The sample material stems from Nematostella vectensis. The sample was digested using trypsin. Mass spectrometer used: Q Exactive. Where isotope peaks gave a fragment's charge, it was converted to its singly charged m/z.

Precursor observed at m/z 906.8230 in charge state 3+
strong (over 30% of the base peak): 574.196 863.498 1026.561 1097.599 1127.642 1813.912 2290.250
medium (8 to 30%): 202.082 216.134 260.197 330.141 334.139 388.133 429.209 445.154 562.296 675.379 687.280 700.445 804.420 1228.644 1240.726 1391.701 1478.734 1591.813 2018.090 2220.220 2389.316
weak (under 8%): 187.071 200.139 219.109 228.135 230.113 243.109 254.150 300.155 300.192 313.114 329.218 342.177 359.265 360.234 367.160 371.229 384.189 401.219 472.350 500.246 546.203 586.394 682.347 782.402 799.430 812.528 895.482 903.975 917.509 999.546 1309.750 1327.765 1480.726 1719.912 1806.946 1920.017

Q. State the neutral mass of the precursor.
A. 2717.447 Da, calculated as (m/z − 1.00728) × 3.

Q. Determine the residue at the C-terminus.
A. Lysine (K).

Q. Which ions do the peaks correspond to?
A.
260.197: y2 +LK
359.265: y3 +V
472.350: y4 +L
586.394: y5 +N
863.498: y7 +YN
1026.561: y8 +Y
1097.599: y9 +A
1228.644: y10 +M
1391.701: y11 +Y
1478.734: y12 +S
1591.813: y13 +L
1719.912: y14 +K
1806.946: y15 +S
903.975: y15^2
1920.017: y16 +I
2290.250: y20
2389.316: y21 +V
202.082: b2 +SN
330.141: b3 +Q
429.209: b4 +V
500.246: b5 +A
799.430: b8 +SLV
999.546: b10 +IS
1127.642: b11 +K
1240.726: b12 +L
1327.765: b13 +S
313.114: b3-NH3
682.347: b7-H2O
782.402: b8-NH3
895.482: b9-NH3
1309.750: b13-H2O
200.139: internal QV-CO
216.134: internal SK
228.135: internal QV
243.109: internal NQ
300.192: internal SLV
329.218: internal ISK
342.177: internal NQV
371.229: internal VASL

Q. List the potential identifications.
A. SNQVASLVISKLSYMAYYNNLVLK
Confidence in the match: 99%
Alternative assignments: nothing close

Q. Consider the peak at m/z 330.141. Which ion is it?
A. You are looking at b3 at m/z 330.141, which corresponds to the first 3 residues (SNQ), charge 1+.

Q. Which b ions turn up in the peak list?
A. b2, b3, b4, b5, b8, b10, b11, b12 and b13.